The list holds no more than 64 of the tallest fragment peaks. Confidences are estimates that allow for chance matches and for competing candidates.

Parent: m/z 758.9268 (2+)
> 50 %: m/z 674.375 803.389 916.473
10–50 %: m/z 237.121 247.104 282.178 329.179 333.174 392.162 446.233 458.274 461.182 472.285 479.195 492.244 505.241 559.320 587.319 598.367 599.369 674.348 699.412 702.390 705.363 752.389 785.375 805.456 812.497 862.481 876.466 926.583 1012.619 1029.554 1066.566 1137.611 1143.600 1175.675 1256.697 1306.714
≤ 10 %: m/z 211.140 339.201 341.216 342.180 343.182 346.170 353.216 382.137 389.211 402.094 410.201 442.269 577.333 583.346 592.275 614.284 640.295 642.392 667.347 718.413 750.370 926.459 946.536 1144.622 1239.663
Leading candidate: IPMYSIITPNVLR (prob. 99%)
Calculated mass: 1515.8483 Da; Bonds covered: 8 of 12; From protein: Complement C3 (C3, P01027); Position in protein: 25-37; Organism: Mus musculus; Precursor neutral mass: 1515.839 Da; Termini: one end was not made by the enzyme; Residues whose order the peaks leave open: P9-R13
Fragment ions: {"211.140": "b2", "342.180": "b3", "505.241": "b4", "592.275": "b5", "598.367": "y5", "699.412": "y6", "702.390": "y12²⁺", "705.363": "b6", "812.497": "y7", "1012.619": "y9", "1175.675": "y10", "1306.714": "y11"}

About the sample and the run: Sample origin: Mus musculus. Sample details: material: spleen macrophages; health: beta-thalassemia; genotype: Hbbth3/+ (heterozygous beta1/beta2 globin deletion). Cleavage enzyme: trypsin. The peptides were measured on timsTOF Pro 2.